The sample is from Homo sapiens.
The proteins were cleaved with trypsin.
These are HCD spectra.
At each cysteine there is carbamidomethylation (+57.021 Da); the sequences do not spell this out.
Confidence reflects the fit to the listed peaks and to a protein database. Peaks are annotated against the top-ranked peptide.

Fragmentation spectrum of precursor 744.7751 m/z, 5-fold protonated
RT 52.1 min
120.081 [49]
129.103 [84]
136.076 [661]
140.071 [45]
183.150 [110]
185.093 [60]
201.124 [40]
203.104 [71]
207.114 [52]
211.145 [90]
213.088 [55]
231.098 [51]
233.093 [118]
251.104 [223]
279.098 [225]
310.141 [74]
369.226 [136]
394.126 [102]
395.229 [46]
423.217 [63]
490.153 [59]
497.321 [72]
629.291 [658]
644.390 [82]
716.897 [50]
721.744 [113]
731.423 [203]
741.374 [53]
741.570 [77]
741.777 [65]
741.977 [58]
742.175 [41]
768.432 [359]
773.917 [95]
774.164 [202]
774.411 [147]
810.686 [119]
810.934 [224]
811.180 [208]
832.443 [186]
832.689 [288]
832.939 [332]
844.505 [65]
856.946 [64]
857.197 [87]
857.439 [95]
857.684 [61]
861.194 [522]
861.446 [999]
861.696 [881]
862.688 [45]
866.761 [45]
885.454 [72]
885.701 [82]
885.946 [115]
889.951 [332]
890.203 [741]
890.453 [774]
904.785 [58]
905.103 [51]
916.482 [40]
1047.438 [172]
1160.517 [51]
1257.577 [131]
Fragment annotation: y3 369.226; y4 497.321; y5 644.390; y6 731.423; y7 844.505; y17 3+ 721.744; b2 279.098; b3 394.126; a2 251.104; p-NH3 5+ 741.374; immonium F 120.081; immonium Y 136.076; p-NH3 5+ iso1 741.570; p-NH3 5+ iso2 741.777; p-NH3 5+ iso3 741.977
Match: YDDSFDDVDRTLDEWKRVTYKEVLSFKPPR
Posterior probability: 0.90
Formula: C168H251N43O53; Precursor error: +3.3 ppm; Backbone bonds with an ion: 8 of 29; Protein match: Mitogen-activated protein kinase 12 (MAPK12, P53778); Taxon: Homo sapiens; Residues the ladder does not order: Y1-D2, S4-D13, E14-V23, P28-R30